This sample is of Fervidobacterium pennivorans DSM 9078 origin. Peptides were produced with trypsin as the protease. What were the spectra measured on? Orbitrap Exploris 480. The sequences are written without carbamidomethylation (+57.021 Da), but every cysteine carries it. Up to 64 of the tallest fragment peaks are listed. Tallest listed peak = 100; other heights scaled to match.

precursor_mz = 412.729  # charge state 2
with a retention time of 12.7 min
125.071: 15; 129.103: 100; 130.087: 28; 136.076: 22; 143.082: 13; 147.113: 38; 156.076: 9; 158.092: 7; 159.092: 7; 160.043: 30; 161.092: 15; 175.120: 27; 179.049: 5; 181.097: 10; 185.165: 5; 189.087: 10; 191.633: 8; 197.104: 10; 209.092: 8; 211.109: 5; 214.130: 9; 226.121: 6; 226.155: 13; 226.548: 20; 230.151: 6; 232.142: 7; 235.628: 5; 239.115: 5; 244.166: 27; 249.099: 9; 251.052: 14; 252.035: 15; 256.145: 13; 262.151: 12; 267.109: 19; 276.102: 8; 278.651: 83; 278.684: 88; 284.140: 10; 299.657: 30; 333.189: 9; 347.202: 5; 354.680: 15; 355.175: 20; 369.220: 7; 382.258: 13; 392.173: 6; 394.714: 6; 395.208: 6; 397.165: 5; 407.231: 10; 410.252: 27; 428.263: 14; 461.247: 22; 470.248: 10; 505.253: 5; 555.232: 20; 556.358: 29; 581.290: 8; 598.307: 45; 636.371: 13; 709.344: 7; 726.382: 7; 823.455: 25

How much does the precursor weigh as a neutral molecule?
Using (m/z − 1.00728) × 2, the mass is 823.443 Da.

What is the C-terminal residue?
Lysine, written K.

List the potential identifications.
1. STTKYPK [probable, 95%]

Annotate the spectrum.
[(129.103, "y1-H2O"), (130.087, "y1-NH3"), (136.076, "Y immonium"), (147.113, "y1"), (161.092, "a2"), (189.087, "b2"), (226.155, "y2-H2O"), (244.166, "y2"), (369.220, "y6²⁺"), (407.231, "y3"), (581.290, "b5"), (636.371, "y5")]

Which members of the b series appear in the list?
b2 and b5.